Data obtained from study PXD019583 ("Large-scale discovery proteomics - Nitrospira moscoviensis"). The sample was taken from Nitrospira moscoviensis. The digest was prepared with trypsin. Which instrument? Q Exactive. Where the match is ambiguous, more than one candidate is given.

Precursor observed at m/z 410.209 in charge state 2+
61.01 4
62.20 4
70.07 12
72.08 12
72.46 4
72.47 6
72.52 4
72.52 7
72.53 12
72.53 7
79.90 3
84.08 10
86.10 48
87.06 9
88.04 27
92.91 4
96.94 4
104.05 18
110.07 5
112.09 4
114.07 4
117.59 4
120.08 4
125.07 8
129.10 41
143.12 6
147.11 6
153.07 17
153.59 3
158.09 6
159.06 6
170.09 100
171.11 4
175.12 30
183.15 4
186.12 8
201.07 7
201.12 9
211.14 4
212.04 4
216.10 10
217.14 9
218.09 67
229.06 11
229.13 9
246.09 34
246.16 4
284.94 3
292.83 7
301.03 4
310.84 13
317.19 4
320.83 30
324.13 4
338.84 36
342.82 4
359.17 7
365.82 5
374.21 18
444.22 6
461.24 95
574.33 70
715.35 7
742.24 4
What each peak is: 175.12 is y1 +R, 246.16 is y2 +A, 317.19 is y3 +A, 374.21 is y4 +G, 461.24 is y5 +S, 574.33 is y6 +I, 246.09 is b2 +NM, 359.17 is b3 +I, 158.09 is y1-NH3, 229.13 is y2-NH3, 444.22 is y5-NH3, 229.06 is b2-NH3, 87.06 is a1, 218.09 is a2, 201.12 is internal IS, 216.10 is internal SGA, 86.10 is L/I immonium, 104.05 is M immonium, 112.09 is R-NH3 immonium
ID: NMISGAAR [very strong]
Theoretical neutral mass: 818.4069 Da
Explained intensity: 49%
Bond coverage: 6 of 7
Species: Nitrospira moscoviensis
Measured neutral mass: 818.403 Da
Order not fixed by the main ion series: N1-M2